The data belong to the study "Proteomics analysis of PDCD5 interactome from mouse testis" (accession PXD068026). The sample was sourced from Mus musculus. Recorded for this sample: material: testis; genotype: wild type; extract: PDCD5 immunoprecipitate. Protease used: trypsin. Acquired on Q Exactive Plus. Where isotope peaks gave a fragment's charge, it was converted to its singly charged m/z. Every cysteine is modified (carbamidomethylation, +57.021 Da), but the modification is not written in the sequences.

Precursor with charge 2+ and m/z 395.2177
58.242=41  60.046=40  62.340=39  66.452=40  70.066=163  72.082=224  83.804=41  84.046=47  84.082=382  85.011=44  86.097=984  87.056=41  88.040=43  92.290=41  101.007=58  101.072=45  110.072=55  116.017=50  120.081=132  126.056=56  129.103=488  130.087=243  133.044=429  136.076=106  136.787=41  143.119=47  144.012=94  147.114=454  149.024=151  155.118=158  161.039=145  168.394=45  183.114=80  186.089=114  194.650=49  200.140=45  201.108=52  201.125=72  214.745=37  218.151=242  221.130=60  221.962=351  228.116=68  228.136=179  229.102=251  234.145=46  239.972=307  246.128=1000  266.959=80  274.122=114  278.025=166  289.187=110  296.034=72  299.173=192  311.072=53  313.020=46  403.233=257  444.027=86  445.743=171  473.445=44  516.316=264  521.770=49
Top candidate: CLINAAK (99%)
Modified residues: only the fixed ones
Cleavages seen: 5 of 6
Observed mass: 788.421 Da
Peptide ends: one end was not made by the enzyme
Order not shown by the fragments: C1-L2
Identified fragments: 84.08 imm(K-NH3), 86.10 imm(L/I), 87.06 imm(N), 129.10 y1-H2O, 130.09 y1-NH3, 133.04 a1, 147.11 y1, 186.09 internal-NA, 200.14 y2-H2O, 201.13 y2-NH3, 218.15 y2, 228.14 internal-IN, 246.13 a2, 274.12 b2, 289.19 y3, 299.17 internal-INA, 403.23 y4, 516.32 y5